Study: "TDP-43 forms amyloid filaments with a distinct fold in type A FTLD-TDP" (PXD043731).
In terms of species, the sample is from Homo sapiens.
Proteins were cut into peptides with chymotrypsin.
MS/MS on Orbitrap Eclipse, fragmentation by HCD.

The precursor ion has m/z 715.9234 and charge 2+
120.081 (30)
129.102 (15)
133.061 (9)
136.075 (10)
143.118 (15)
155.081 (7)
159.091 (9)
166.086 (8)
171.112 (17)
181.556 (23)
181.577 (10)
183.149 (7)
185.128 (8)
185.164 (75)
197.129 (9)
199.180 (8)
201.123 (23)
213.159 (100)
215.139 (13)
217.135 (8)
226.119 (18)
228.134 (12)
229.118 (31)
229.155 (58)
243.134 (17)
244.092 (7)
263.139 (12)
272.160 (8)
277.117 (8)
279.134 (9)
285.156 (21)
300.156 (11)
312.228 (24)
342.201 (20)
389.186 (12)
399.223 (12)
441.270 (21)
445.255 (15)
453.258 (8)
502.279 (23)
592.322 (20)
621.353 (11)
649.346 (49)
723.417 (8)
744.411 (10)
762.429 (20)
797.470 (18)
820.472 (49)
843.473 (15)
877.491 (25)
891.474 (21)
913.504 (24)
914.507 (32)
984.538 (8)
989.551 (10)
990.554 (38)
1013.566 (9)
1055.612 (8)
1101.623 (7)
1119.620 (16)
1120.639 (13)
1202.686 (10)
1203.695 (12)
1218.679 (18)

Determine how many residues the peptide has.
It contains 13 residues.

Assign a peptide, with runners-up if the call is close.
1. VIVELGPPHLFPL, confident

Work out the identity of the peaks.
213.159 b_2, 185.164 a_2, 229.155 y_2, 820.472 y_7, 120.081 Imm-F, 877.491 y_8, 312.228 b_3, 441.270 b_4, 592.322 int. PPHLF, 342.201 int. IVE, 1218.679 y_11, 1119.620 y_10, 445.255 int. PPHL, 1203.695 b_11 M+1, 399.223 int. VELG, 300.156 int. ELG, 1202.686 b_11, 1055.612 b_10, 723.417 y_6, 1101.623 y_10-H2O

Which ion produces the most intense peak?
Assignment for m/z 213.159: b_2, i.e. the first 2 residues (VI), charge 1+.

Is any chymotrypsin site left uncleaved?
Count: 2. Location: after L5 and L10.

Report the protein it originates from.
BAI1-associated protein 3 (BAIAP3, O94812), residues 1050 to 1062.